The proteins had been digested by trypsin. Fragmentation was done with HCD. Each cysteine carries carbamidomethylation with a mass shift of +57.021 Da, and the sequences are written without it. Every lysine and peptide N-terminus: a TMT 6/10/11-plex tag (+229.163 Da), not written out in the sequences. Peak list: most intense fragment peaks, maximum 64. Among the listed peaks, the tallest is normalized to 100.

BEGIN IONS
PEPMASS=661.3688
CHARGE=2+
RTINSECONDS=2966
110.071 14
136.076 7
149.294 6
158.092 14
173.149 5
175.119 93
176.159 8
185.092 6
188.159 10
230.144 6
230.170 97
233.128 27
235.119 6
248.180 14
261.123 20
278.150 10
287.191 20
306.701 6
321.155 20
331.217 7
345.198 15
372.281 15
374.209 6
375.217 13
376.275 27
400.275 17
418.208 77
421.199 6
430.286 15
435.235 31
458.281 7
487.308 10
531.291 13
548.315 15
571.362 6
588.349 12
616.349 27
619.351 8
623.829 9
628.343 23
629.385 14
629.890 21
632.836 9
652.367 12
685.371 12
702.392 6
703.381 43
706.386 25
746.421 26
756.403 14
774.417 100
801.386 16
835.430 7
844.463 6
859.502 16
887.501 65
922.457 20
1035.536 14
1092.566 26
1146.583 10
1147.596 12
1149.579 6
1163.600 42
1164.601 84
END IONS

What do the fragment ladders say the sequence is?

Since the precursor at m/z 661.3688 has charge 2+, its neutral mass is 1320.723 Da.

Reading the y ions from the C-terminus, with water plus a proton (19.018) as the start:
y1 175.119: +156.101 = R
y3 435.235: +260.116 = a gap that could be L/I + M(+15.99), or P + Y
y4 548.315: +113.080 = L/I
y5 619.351: +71.036 = A
y6 706.386: +87.035 = S
y7 835.430: +129.044 = a gap consistent with E
y8 922.457: +87.027 = S
y9 1035.536: +113.079 = L/I
Spacing between the final y ion and MH+: 286.19 = G with the terminal +229.16

Series: b; read from: N-terminus; start: a proton (1.007):
b1 287.191: +286.184 = G with the terminal +229.16
b2 400.275: +113.084 = L/I
b3 487.308: +87.033 = S
b4 616.349: +129.041 = a gap consistent with E
b5 703.381: +87.032 = S
b6 774.417: +71.036 = A
b7 887.501: +113.084 = L/I
Last b ion to whole peptide (MH+, less water): 416.22 = an open gap

Reading, N- to C-terminus: GLS{129.041}SAL{260.116}R (unresolved stretches are given as masses). Mass does not tell L from I, so L stands for either.

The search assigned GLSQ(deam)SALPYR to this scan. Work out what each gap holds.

Gap 129.041 -> Q(deam) (129.043)
Gap 260.116 -> PY (260.116)
Whole peptide: calculated 1320.724 Da, measured 1320.723.

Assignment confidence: 99%
Assignments: 175.119 [y1+ +R]; 435.235 [y3+ +PY]; 548.315 [y4+ +L]; 619.351 [y5+ +A]; 706.386 [y6+ +S]; 835.430 [y7+ +Q(deam)]; 922.457 [y8+ +S]; 1035.536 [y9+ +L]; 287.191 [b1+ +G]; 400.275 [b2+ +L]; 487.308 [b3+ +S]; 616.349 [b4+ +Q(deam)]; 703.381 [b5+ +S]; 774.417 [b6+ +A]; 887.501 [b7+ +L]; 158.092 [y1-NH3+]; 321.155 [y2-NH3+]; 418.208 [y3-NH3+]; 531.291 [y4-NH3+]; 685.371 [b5-H2O+]; 756.403 [b6-H2O+]; 372.281 [a2+]; 746.421 [a6+]; 859.502 [a7+]; 652.367 [parent-H2O++]; 233.128 [int PY-CO]; 261.123 [int PY]; 374.209 [int LPY]; 136.076 [Imm-Y]; 230.170 [intact tag]